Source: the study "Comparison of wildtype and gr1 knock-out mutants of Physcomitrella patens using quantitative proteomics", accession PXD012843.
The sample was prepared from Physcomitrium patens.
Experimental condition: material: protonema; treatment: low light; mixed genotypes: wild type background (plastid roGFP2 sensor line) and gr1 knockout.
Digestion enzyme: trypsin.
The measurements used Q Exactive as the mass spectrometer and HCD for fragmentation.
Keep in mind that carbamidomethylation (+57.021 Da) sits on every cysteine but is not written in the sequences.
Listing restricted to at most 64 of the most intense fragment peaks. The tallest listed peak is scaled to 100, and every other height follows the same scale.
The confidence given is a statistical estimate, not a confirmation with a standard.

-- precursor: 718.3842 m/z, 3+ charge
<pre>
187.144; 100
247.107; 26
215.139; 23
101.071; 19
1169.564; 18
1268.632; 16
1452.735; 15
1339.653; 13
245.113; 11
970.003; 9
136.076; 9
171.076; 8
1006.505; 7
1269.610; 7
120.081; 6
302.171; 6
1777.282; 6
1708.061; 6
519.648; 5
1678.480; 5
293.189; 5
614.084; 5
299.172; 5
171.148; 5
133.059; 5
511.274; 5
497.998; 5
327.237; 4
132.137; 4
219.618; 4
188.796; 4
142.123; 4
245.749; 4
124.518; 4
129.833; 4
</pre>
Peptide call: TISTQGILAVYESLSEEGKK, probability 0.90
Modifications: none
Molecular formula: C94H157N23O34
Mass error: +2.1 ppm
Share of listed intensity explained: 56%
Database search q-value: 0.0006
Source protein: Ketol-acid reductoisomerase, chloroplastic (LOC112274346, A0A2K1ISS6)
Organism: Physcomitrium patens
Identified fragments:
y9 1006.505
y10 1169.564
y11 1268.632
y18 2+ 970.003
b2 215.139
b3 302.171
a2 187.144
internal QGI 299.172
Imm-Q 101.071
Imm-Y 136.076